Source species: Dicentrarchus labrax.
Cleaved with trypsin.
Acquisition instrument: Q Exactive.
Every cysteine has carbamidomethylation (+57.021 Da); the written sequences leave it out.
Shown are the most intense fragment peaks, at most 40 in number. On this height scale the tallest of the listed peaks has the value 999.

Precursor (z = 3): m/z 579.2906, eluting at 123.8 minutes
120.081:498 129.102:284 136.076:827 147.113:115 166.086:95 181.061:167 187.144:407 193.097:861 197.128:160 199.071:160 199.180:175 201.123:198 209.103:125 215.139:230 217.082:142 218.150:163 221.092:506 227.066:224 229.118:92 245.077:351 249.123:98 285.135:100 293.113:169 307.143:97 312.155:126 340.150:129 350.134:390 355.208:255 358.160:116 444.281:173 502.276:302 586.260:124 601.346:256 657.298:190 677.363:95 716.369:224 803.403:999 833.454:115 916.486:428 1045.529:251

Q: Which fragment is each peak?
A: Imm-F at 120.081; y1-H2O at 129.102; Imm-Y at 136.076; y1 at 147.113; int GY-CO at 193.097; y2-NH3 at 201.123; int HA at 209.103; a2 at 217.082; y2 at 218.150; int GY at 221.092; b2-H2O at 227.066; int DL at 229.118; b2 at 245.077; int FH at 285.135; int YE at 293.113; b3-H2O at 340.150; int GYE at 350.134; y3 at 355.208; b3 at 358.160; y4 at 502.276; y5 at 601.346; y6 at 716.369; y7 at 803.403; y8 at 916.486; y9 at 1045.529

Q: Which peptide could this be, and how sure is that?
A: {"EDLLGYEISDVFHAK": 0.99}

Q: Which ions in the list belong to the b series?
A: b2 and b3.

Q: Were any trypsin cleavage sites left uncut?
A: Zero missed sites.